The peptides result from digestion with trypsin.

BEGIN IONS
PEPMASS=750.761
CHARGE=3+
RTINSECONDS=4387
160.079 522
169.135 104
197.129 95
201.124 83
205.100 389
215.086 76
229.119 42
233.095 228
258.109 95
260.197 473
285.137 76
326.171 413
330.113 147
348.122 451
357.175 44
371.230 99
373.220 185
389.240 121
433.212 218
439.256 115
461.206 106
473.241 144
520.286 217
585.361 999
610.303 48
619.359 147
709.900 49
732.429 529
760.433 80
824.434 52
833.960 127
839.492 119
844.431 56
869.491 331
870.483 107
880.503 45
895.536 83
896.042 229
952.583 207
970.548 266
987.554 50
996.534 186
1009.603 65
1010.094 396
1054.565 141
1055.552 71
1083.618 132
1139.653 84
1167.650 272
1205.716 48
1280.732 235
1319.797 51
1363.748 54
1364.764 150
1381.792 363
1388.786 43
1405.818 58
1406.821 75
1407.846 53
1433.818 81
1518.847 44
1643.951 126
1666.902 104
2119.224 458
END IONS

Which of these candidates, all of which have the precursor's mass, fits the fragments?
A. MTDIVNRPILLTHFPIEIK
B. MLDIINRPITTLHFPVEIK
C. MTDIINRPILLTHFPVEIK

Select C (MTDIINRPILLTHFPVEIK).

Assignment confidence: high, 99%
Ion assignments: 169.135 = internal PV-CO; 197.129 = internal PV; 201.124 = internal DI-CO; 205.100 = a2; 215.086 = b2-H2O; 229.119 = internal DI; 233.095 = b2; 260.197 = y2; 285.137 = internal HF; 326.171 = internal PVE; 330.113 = b3-H2O; 348.122 = b3; 371.230 = y3-H2O; 389.240 = y3; 433.212 = a4; 439.256 = internal PVEI; 461.206 = b4; 473.241 = internal FPVE; 585.361 = y5; 732.429 = y6; 844.431 = b7; 869.491 = y7; 895.536 = y15++; 970.548 = y8; 1009.603 = y17++; 1054.565 = b9; 1083.618 = y9; 1139.653 = a10; 1167.650 = b10; 1280.732 = b11; 1364.764 = b12-NH3; 1381.792 = b12; 1406.821 = y12; 1518.847 = b13; 2119.224 = y18
Apparently also in the isolation window: ADAVVNATGVGM(ox)GDDELVFPTR (3+), giving 258.109 = b3; 357.175 = b4; 373.220 = y3; 520.286 = y4; 619.359 = y5